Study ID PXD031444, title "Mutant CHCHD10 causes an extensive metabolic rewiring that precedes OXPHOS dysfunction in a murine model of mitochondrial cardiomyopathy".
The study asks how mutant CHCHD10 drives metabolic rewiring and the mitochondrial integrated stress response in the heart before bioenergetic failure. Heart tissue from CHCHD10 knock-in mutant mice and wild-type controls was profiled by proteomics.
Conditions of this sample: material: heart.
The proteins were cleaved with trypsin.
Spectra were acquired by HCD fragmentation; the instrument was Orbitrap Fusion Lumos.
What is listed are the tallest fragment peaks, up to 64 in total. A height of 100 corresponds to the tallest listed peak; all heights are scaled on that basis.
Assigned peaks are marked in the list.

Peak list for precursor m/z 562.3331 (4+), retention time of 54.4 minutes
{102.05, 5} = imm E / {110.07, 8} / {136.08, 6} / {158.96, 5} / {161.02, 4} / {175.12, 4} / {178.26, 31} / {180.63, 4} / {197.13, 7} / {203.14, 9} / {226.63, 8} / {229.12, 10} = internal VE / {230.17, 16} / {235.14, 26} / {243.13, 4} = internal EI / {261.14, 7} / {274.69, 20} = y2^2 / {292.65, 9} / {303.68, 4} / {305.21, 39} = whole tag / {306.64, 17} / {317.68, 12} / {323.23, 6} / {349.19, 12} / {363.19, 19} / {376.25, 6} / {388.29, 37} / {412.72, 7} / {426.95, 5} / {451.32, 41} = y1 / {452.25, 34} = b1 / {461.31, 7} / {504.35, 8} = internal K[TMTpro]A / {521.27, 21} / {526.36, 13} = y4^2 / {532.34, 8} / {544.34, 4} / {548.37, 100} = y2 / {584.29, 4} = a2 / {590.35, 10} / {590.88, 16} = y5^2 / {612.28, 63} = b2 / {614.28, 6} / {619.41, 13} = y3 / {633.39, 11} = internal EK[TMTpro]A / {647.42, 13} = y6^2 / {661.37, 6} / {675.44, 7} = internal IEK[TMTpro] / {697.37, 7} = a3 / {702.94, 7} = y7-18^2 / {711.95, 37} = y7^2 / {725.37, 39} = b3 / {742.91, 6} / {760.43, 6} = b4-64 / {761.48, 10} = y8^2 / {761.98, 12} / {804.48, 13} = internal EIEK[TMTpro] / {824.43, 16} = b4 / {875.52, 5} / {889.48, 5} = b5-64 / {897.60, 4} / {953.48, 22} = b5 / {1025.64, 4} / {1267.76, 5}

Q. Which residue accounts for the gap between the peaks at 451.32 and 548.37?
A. The peaks are 97.05 apart, matching proline (P) with residue mass 97.05.

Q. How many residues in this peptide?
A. Number of residues: 11.

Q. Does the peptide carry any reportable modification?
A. Yes. Present: a TMTpro tag on the N-terminus, oxidation on M1, carbamidomethylation on C2, a TMTpro tag on K8 and a TMTpro tag on K11.

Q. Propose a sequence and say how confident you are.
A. [TMTpro]-M[Oxidation]C[Carbamidomethyl]LVEIEK[TMTpro]APK[TMTpro]
Match confidence: almost certain